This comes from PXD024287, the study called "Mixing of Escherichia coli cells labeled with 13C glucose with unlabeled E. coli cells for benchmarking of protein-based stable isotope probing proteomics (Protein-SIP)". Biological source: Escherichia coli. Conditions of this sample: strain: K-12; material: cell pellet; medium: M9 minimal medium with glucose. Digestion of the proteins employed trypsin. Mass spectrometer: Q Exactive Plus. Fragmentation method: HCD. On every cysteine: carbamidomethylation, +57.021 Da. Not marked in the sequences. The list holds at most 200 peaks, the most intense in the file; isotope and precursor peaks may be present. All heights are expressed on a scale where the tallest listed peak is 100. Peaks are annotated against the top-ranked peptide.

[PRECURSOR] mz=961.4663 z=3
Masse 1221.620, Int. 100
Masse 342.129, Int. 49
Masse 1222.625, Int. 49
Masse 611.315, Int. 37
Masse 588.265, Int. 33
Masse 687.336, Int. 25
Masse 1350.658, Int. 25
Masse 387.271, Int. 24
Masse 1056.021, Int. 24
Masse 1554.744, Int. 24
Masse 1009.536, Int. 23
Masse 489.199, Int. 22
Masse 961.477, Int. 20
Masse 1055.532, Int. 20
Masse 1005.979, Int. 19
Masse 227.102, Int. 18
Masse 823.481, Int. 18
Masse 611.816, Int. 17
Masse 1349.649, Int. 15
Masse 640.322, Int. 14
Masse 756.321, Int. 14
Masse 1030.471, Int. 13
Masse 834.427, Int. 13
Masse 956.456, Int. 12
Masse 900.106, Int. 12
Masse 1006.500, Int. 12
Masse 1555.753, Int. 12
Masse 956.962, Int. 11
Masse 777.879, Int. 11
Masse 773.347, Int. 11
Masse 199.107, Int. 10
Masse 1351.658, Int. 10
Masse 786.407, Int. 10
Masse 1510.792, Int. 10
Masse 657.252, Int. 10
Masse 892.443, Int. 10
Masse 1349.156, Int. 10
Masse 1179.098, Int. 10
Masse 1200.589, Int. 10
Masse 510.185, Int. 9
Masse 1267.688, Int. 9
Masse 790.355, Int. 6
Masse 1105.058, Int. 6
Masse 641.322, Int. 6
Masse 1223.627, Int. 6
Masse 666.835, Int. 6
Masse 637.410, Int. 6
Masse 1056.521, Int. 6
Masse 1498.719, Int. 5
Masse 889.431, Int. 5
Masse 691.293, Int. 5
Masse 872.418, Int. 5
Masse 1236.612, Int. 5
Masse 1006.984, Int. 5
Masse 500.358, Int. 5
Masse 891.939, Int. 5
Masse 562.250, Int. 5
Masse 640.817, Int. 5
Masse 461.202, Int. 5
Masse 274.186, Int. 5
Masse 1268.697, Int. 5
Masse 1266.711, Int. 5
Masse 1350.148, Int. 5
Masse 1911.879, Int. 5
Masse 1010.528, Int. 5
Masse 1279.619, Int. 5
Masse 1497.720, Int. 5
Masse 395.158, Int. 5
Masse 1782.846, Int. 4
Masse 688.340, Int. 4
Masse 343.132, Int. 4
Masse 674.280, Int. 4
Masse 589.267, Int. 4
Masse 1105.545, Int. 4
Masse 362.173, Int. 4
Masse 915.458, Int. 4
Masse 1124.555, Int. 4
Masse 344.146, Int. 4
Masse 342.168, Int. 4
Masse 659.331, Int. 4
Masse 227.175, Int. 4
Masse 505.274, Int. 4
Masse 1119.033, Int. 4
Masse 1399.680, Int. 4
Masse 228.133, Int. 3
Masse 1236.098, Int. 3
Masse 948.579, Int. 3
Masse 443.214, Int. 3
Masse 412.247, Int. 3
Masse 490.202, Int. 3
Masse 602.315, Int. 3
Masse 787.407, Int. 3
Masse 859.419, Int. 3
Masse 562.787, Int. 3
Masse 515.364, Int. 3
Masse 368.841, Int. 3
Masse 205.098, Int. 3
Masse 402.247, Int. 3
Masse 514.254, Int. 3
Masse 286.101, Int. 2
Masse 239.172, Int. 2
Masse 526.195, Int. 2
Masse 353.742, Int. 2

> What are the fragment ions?
  274.19 y2
  387.27 y3
  500.36 y4
  637.41 y5
  823.48 y7
  412.25 y7^2
  1009.54 y9
  505.27 y9^2
  1124.56 y10
  562.79 y10^2
  1221.62 y11
  611.32 y11^2
  1350.66 y12
  1497.72 y13
  1554.74 y14
  777.88 y14^2
  834.43 y15^2
  1782.85 y16
  891.94 y16^2
  1911.88 y17
  956.46 y17^2
  1005.98 y18^2
  1055.53 y19^2
  1105.06 y20^2
  1236.10 y22^2
  1349.16 y24^2
  674.28 b6
  773.35 b7
  872.42 b8
  602.32 y11-18^2
  666.84 y12-18^2
  395.16 b4-17
  510.19 b5-17
  657.25 b6-17
  756.32 b7-17
  199.11 PE-28 internal
  205.10 GF internal
  227.10 PE internal
  227.18 IL internal
  342.13 PED internal
  344.15 VED internal
  362.17 DFV internal
  443.21 VVED internal
  489.20 PEDF internal
  588.27 PEDFV internal
  687.34 PEDFVV internal
  343.13 PED internal 13C
  490.20 PEDF internal 13C
  589.27 PEDFV internal 13C
  611.82 y11^2 13C
  688.34 PEDFVV internal 13C
  892.44 y16^2 13C
  956.96 y17^2 13C
  1222.63 y11 13C
  1223.63 y11 13C2
  1349.65 y24^2 13C
  1350.15 y24^2 13C2
  1351.66 y12 13C
  1498.72 y13 13C
  1555.75 y14 13C

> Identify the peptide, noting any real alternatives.
ANPEDFVVVEDLGFEPDGEGEHILVR
Estimated confidence: very high

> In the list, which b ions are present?
b6, b7 and b8.